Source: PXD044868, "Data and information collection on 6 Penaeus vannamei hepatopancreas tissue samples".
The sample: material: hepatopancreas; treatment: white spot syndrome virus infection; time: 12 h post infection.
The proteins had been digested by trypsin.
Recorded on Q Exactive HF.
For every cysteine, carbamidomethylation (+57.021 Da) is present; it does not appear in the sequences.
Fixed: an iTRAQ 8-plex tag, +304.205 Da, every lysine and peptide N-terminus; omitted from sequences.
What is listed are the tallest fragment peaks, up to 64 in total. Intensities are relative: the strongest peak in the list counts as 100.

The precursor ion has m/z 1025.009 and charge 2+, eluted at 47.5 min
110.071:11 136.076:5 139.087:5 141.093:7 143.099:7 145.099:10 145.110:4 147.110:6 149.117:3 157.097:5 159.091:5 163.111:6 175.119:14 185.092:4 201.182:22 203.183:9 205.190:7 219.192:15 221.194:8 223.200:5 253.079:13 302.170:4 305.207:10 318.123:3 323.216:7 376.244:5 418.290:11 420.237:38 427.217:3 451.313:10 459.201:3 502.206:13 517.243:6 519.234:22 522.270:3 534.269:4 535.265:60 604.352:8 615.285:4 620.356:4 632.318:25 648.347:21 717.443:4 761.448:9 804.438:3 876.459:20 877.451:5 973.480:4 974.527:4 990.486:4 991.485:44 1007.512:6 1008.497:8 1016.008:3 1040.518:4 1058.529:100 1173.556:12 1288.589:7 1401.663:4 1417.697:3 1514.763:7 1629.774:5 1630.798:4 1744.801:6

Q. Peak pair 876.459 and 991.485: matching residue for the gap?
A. gap=115.026; residue=aspartate (D); residue mass=115.027

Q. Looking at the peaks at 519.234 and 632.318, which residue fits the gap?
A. They sit 113.084 apart, and that matches leucine or isoleucine (L/I) (residue mass 113.084).

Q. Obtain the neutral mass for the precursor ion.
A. Computed: 2048.003 Da. Method: (m/z − 1.00728) × 2.

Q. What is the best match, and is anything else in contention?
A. DDLLDDPSLELPSCR (high)

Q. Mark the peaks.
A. internal PS-CO = 157.097; y1 = 175.119; internal PS = 185.092; y2-NH3 = 318.123; b1 = 420.237; internal PSLE = 427.217; y4-NH3 = 502.206; y4 = 519.234; b2 = 535.265; y5-NH3 = 615.285; a3 = 620.356; y5 = 632.318; b3 = 648.347; b5 = 876.459; b6-H2O = 973.480; b6 = 991.485; p-H2O 2+ = 1016.008; y9-H2O = 1040.518; y9 = 1058.529; y10 = 1173.556; y11 = 1288.589; y12 = 1401.663; b10 = 1417.697; y13 = 1514.763; y14 = 1629.774